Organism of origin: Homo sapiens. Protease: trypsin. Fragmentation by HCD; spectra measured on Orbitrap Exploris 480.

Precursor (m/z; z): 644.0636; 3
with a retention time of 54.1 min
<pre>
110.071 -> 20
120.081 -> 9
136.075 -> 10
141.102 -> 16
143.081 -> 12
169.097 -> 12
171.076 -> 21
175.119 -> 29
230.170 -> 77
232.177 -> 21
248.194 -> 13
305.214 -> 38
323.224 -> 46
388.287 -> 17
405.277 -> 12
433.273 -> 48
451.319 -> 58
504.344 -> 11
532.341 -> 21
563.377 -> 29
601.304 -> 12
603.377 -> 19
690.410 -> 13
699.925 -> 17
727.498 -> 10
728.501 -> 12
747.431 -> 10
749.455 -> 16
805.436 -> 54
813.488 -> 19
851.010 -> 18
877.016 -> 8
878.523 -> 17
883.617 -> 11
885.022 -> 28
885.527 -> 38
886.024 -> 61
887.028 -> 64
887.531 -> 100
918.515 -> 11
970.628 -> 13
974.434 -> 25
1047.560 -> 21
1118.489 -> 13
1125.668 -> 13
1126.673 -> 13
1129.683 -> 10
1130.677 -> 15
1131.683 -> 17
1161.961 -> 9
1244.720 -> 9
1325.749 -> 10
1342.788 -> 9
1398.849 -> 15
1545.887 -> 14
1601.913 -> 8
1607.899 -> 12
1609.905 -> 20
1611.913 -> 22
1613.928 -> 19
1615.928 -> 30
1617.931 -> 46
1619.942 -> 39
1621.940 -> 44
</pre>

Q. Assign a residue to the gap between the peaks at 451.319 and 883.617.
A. gap=432.298; residue=lysine (K) with a TMTpro tag; residue mass=432.302

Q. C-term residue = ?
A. Lysine [K].

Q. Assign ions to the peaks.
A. whole tag (305.214) | a1 (405.277) | b1 (433.273) | y1 (451.319) | a2 (504.344) | b2 (532.341) | y4 2+ (563.377) | b3 (603.377) | b4 (690.410) | y7 2+ (699.925) | y8 2+ (749.455) | b5 (805.436) | y2 (883.617) | b6 (918.515) | b7 (1047.560) | y7 (1398.849)

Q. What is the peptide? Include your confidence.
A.
* [TMTpro]-QVASN[Deamidated]LEK[TMTpro]K[TMTpro] (prob. 99%)

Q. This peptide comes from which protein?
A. Myosin-10 (MYH10, P35580), residues 1441 to 1449.

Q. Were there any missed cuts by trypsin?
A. Missed sites: 1, after K8.